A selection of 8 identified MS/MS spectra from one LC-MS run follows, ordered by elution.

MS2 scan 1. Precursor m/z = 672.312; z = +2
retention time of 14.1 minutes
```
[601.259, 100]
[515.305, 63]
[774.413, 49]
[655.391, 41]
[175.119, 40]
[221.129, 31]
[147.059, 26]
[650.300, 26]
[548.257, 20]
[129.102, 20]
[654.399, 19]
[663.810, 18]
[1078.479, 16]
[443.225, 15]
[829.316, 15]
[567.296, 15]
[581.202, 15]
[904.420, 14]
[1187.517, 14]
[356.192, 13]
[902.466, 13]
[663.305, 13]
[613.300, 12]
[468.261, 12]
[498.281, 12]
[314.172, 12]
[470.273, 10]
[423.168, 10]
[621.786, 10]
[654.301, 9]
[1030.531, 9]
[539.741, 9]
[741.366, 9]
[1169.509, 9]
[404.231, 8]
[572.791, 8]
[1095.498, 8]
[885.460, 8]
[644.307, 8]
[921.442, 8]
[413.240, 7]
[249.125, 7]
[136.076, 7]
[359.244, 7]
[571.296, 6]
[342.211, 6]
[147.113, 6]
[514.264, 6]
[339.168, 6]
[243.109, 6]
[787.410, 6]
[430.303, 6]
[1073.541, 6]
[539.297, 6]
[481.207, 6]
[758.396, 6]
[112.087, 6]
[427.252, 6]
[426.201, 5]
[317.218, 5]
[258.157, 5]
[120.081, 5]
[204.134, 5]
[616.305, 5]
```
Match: TFC[+71.0371]YQDSPRR, very likely
Observed mass: 1342.609 Da
What each peak is:
* 112.087 = R-NH3 immonium
* 120.081 = F immonium
* 136.076 = Y immonium
* 175.119 = y1
* 221.129 = a2
* 249.125 = b2
* 423.168 = b3
* 498.281 = y4-NH3
* 515.305 = y4
* 539.741 = y8-NH3++
* 548.257 = y8++
* 581.202 = int(C[+71.0371]YQD)
* 613.300 = y5-NH3
* 621.786 = y9++
* 663.305 = p-H2O++
* 663.810 = p-NH3++
* 741.366 = y6-NH3
* 758.396 = y6
* 829.316 = b6
* 904.420 = y7-NH3
* 921.442 = y7
* 1078.479 = y8-NH3
* 1095.498 = y8
* 1169.509 = b9

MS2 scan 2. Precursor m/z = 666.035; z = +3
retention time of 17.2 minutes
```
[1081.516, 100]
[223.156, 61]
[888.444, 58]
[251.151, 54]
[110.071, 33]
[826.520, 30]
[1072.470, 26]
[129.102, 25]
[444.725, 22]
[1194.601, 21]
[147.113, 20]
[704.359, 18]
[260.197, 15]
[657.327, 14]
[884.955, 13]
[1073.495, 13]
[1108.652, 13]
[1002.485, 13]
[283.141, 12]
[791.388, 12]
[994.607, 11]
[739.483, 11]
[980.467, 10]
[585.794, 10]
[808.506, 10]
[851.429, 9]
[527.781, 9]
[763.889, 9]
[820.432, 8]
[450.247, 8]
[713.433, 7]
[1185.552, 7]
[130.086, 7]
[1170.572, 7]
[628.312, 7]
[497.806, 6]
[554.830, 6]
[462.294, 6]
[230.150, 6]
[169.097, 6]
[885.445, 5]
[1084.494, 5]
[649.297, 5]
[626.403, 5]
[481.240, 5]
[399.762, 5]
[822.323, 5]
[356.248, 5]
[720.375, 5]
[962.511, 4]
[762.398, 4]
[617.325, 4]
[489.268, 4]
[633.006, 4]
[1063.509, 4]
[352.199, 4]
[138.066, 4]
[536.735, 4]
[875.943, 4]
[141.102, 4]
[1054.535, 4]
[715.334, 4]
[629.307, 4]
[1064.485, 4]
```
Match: RKVEILSPANPSSDNLQK, near certain
Observed mass: 1995.083 Da
What each peak is:
* 129.102 = y1-H2O
* 130.086 = y1-NH3
* 147.113 = y1
* 283.141 = int(PAN)
* 444.725 = y8++
* 462.294 = b8++
* 497.806 = b9++
* 554.830 = b10++
* 585.794 = y11++
* 617.325 = y5
* 626.403 = b5
* 629.307 = y12++
* 704.359 = y6
* 739.483 = b6
* 791.388 = y7
* 808.506 = b7-H2O
* 826.520 = b7
* 888.444 = y8
* 994.607 = b9
* 1002.485 = y9
* 1108.652 = b10
* 1170.572 = y11
Likely co-fragmented peptide: HITEFSQNDIK (2+), giving b2 251.151, y2 260.197, b3 352.199, b4 481.240, y4 489.268, b5 628.312, y7 851.429, y8 980.467, b9 1072.470, y9 1081.516, b10 1185.552, y10 1194.601

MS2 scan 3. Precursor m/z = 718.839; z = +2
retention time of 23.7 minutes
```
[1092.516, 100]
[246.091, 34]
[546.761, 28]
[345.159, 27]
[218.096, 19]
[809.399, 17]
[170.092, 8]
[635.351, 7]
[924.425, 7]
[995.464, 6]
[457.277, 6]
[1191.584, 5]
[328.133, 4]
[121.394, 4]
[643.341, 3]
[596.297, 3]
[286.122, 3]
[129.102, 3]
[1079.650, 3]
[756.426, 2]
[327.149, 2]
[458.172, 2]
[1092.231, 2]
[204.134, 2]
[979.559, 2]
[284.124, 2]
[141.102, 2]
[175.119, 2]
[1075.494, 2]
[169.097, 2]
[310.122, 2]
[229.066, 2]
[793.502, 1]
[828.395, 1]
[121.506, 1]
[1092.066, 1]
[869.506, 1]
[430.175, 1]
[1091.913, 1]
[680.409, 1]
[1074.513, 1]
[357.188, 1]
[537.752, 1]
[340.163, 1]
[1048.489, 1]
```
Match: NMVPADC[+71.0371]PYTVR, very likely
Observed mass: 1435.663 Da
What each peak is:
* 141.102 = int(PA-CO)
* 169.097 = int(PA)
* 175.119 = y1
* 218.096 = a2
* 229.066 = b2-NH3
* 246.091 = b2
* 284.124 = int(PAD)
* 327.149 = b3-H2O
* 328.133 = b3-NH3
* 345.159 = b3
* 458.172 = int(PADC[+71.0371])
* 537.752 = y9-H2O++
* 546.761 = y9++
* 596.297 = y10++
* 635.351 = y5
* 809.399 = y6
* 924.425 = y7
* 995.464 = y8
* 1074.513 = y9-H2O
* 1075.494 = y9-NH3
* 1092.516 = y9
* 1191.584 = y10

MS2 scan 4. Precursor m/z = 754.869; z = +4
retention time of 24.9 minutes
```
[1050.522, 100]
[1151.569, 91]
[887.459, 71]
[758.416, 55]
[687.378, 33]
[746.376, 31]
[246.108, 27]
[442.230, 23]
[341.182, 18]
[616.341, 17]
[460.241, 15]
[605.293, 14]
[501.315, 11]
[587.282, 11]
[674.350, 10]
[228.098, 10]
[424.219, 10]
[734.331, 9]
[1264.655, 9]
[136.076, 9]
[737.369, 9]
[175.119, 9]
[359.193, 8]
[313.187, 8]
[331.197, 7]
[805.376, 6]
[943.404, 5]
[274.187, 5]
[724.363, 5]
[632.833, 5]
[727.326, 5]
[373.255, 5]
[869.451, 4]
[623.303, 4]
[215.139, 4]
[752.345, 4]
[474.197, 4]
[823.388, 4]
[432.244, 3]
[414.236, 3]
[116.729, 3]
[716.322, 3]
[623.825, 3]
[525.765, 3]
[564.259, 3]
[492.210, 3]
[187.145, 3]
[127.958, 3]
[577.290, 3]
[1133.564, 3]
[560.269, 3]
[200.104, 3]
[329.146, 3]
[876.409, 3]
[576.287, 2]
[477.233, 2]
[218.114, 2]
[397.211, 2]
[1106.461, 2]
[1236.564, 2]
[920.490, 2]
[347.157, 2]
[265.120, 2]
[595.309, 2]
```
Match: AGLSSTYKYNKGSVVINGAYSEYSSENK, very likely
Observed mass: 3015.447 Da
What each peak is:
* 136.076 = Y immonium
* 424.219 = b12+++
* 477.233 = y4
* 564.259 = y5
* 727.326 = y6
* 876.409 = b25+++
* 920.490 = b18++
* 943.404 = y8
* 1106.461 = y9
Likely co-fragmented peptide: SGTLTYEAADQVVR (2+), giving y1 175.119, b3 246.108, y2 274.187, b4 359.193, y3 373.255, b5 460.241, y4 501.315, y5 616.341, b6 623.303, y6 687.378, b7 752.345, y7 758.416, b8 823.388, y8 887.459, y9 1050.522, y10 1151.569, y11 1264.655

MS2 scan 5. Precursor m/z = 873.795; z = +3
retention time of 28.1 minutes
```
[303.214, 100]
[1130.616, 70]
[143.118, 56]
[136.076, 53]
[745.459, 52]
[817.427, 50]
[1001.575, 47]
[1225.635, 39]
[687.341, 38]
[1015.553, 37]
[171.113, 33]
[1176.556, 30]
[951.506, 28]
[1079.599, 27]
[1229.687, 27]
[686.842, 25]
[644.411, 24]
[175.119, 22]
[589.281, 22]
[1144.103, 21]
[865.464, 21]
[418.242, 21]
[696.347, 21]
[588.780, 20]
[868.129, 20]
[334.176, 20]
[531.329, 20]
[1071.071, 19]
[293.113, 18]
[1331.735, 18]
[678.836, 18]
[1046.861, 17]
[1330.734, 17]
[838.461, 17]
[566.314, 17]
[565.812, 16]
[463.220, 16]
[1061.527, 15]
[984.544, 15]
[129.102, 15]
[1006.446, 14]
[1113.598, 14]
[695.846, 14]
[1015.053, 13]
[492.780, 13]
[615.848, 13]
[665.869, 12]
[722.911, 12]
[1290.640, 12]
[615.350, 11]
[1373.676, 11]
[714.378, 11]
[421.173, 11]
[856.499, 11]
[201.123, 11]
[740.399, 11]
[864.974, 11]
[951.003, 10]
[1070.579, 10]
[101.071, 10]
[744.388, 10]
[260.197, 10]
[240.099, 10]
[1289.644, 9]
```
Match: AVYEQKDNLDLTVEQQTLLDKR, near certain
Observed mass: 2618.363 Da
What each peak is:
* 101.071 = Q immonium
* 136.076 = Y immonium
* 143.118 = a2
* 171.113 = b2
* 175.119 = y1
* 201.123 = int(TV)
* 293.113 = int(YE)
* 303.214 = y2
* 334.176 = b3
* 418.242 = y3
* 421.173 = int(YEQ)
* 463.220 = b4
* 492.780 = y8-NH3++
* 531.329 = y4
* 565.812 = y9++
* 566.314 = y9++ isotope
* 588.780 = b10++
* 589.281 = b10++ isotope
* 615.350 = y10++
* 615.848 = y10++ isotope
* 644.411 = y5
* 665.869 = y11++
* 686.842 = b12-H2O++
* 687.341 = b12-H2O++ isotope
* 695.846 = b12++
* 696.347 = b12++ isotope
* 745.459 = y6
* 951.003 = y16++
* 984.544 = y8-NH3
* 1001.575 = y8
* 1015.053 = y17++
* 1061.527 = b9
* 1113.598 = y9-NH3
* 1130.616 = y9
* 1176.556 = b10
* 1229.687 = y10
* 1289.644 = b11
* 1290.640 = b11 isotope
* 1330.734 = y11
* 1331.735 = y11 isotope

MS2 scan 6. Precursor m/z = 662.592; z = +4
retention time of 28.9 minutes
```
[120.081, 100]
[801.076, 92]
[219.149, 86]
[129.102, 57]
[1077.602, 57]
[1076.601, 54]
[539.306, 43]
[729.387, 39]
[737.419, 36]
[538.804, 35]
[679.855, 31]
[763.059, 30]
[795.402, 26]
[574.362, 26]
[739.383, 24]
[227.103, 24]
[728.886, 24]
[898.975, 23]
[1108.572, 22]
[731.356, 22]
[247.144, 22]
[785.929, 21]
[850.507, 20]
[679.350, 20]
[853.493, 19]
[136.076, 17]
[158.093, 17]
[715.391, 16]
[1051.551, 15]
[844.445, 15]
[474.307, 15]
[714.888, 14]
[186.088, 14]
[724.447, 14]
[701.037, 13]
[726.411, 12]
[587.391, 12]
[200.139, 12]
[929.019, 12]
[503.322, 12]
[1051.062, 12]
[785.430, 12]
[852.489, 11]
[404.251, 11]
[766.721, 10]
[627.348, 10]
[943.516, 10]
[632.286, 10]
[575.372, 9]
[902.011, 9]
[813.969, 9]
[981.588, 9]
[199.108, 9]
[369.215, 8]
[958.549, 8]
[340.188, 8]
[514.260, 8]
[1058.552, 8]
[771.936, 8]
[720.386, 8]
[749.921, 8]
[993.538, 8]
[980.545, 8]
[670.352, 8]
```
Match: FVNADDETEKEQFLKEHIVSLR, near certain
Observed mass: 2646.339 Da
What each peak is:
* 120.081 = F immonium
* 158.093 = y1-NH3
* 219.149 = a2
* 247.144 = b2
* 474.307 = y4
* 587.391 = y5
* 701.037 = y17+++
* 724.447 = y6
* 739.383 = y18+++
* 749.921 = y12++
* 763.059 = y19+++
* 801.076 = y20+++
* 813.969 = y13++
* 853.493 = y7
* 929.019 = y15++
* 981.588 = y8
* 993.538 = y16++
* 1051.062 = y17++
* 1108.572 = y18++

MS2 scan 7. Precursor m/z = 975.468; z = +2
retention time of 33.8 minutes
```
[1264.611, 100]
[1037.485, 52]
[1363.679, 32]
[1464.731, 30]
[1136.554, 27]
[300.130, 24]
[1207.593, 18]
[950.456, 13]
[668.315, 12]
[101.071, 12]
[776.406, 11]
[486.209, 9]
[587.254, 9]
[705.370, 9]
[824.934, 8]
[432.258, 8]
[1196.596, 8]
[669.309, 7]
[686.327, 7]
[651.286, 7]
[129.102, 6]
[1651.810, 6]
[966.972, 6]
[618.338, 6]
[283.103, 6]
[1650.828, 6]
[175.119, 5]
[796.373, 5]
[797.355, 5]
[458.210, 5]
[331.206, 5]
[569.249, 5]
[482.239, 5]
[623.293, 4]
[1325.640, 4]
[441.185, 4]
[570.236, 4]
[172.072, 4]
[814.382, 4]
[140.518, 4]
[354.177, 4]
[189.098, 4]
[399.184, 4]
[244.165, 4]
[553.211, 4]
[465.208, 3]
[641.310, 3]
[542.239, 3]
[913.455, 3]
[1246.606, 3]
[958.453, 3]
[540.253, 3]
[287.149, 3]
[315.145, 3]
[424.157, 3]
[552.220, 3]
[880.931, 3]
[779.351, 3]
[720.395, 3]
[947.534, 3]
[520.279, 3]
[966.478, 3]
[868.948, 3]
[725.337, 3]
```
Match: GNQWTVGAVSC[+71.0371]ASWTGVR, very likely
Observed mass: 1948.921 Da
What each peak is:
* 101.071 = Q immonium
* 172.072 = b2
* 175.119 = y1
* 283.103 = b3-NH3
* 287.149 = int(QW-CO)
* 300.130 = b3
* 315.145 = int(QW)
* 331.206 = y3
* 432.258 = y4
* 486.209 = b4
* 569.249 = b5-H2O
* 570.236 = b5-NH3
* 587.254 = b5
* 618.338 = y5
* 668.315 = b6-H2O
* 669.309 = b6-NH3
* 686.327 = b6
* 705.370 = y6
* 725.337 = b7-H2O
* 776.406 = y7
* 796.373 = b8-H2O
* 797.355 = b8-NH3
* 814.382 = b8
* 880.931 = y16-H2O++
* 913.455 = b9
* 950.456 = y8
* 1037.485 = y9
* 1136.554 = y10
* 1207.593 = y11
* 1246.606 = y12-H2O
* 1264.611 = y12
* 1363.679 = y13
* 1464.731 = y14
* 1650.828 = y15

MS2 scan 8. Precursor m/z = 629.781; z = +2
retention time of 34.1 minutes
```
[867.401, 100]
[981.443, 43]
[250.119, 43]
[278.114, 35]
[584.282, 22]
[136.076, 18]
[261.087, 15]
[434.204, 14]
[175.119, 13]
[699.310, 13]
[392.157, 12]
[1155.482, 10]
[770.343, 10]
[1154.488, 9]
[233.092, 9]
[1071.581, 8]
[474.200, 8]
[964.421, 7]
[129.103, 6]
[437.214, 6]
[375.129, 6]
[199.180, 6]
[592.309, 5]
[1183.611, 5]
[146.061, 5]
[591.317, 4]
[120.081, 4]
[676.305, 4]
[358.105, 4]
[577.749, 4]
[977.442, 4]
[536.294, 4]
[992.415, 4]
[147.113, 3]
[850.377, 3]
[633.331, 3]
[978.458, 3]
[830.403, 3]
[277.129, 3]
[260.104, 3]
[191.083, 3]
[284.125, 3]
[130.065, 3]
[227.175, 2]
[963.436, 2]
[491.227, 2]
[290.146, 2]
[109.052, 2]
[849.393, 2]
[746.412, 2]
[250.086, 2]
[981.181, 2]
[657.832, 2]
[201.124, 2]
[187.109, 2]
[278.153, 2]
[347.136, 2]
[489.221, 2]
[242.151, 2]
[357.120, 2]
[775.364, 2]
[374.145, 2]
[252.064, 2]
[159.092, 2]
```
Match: NYNPADFFDR, near certain
Observed mass: 1257.547 Da
What each peak is:
* 120.081 = F immonium
* 136.076 = Y immonium
* 175.119 = y1
* 250.119 = a2
* 260.104 = b2-H2O
* 261.087 = b2-NH3
* 278.114 = b2
* 284.125 = int(PAD)
* 290.146 = y2
* 374.145 = b3-H2O
* 375.129 = b3-NH3
* 392.157 = b3
* 434.204 = y7++
* 437.214 = y3
* 491.227 = y8++
* 584.282 = y4
* 699.310 = y5
* 770.343 = y6
* 849.393 = y7-H2O
* 850.377 = y7-NH3
* 867.401 = y7
* 963.436 = y8-H2O
* 964.421 = y8-NH3
* 981.443 = y8

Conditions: The study's record names Cellulophaga lytica and Pseudosulfitobacter pseudonitzschiae. Experimental condition: material: cells from agar colonies; medium: RMAR agar (1.2% agar). Peptides were generated by digestion with trypsin. Instrument: Orbitrap Exploris 480 (fragmentation by HCD).